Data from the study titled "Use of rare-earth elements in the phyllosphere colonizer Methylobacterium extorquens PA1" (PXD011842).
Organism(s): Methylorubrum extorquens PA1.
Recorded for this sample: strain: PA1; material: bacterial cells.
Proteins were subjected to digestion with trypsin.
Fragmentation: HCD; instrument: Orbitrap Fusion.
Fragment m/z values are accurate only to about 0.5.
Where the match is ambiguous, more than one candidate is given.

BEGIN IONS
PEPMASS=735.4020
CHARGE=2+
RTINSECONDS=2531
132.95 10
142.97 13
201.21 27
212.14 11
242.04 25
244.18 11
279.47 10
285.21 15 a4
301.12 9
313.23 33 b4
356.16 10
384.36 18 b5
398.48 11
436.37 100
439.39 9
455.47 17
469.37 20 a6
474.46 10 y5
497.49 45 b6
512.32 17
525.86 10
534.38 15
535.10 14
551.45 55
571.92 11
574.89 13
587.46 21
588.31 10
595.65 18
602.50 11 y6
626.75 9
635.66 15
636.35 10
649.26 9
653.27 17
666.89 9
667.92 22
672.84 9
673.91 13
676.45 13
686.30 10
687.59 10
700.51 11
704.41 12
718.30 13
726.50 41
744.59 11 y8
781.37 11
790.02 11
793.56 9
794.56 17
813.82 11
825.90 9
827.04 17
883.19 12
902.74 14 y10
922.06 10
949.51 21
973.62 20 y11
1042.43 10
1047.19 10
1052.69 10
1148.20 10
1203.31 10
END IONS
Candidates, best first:
* AVAAALAGTAAKPAESA (confidence 0.98)
Chemical formula: C63H108N18O22
Monoisotopic mass: 1468.7886 Da
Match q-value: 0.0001
Source protein: Chaperone protein HtpG (htpG, A9W1H7)
Taxon: Methylorubrum extorquens
Order taken from the database: A1-A4, G8-T9, P13-A17